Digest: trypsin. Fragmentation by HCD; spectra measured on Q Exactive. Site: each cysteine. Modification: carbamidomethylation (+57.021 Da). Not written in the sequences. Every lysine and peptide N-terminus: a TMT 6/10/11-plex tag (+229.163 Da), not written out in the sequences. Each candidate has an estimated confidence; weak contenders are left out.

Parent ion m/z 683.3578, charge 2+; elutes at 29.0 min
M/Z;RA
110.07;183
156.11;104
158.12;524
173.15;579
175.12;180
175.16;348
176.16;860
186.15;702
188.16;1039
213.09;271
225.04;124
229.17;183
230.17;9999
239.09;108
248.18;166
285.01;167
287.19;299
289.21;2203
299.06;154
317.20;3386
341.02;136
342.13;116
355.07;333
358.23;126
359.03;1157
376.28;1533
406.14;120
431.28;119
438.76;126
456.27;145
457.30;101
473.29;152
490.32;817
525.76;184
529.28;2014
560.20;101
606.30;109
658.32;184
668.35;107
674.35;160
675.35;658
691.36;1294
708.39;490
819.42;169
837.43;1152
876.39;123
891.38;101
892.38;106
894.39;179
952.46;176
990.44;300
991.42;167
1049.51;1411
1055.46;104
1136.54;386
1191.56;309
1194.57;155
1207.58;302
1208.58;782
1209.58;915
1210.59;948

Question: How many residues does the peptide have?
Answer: A total of 7 residues.

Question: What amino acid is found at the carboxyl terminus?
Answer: Lysine, symbol K.

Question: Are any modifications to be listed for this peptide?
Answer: Yes, it carries dioxidation on W5.

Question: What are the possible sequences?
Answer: SPDEW[Dioxidation]NK
Estimated probability: 0.90

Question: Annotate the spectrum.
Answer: 376.28 -> y1 +K | 490.32 -> y2 +N | 708.39 -> y3 +W[Dioxidation] | 837.43 -> y4 +E | 952.46 -> y5 +D | 1049.51 -> y6 +P | 317.20 -> b1 +S | 529.28 -> b3 +PD | 658.32 -> b4 +E | 876.39 -> b5 +W[Dioxidation] | 990.44 -> b6 +N | 473.29 -> y2-17 | 691.36 -> y3-17 | 819.42 -> y4-18 | 289.21 -> a1 | 674.35 -> precursor-18^2 | 342.13 -> PDE internal | 560.20 -> PDEW[Dioxidation] internal | 230.17 -> intact tag

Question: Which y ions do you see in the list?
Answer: y1, y2, y3, y4, y5 and y6.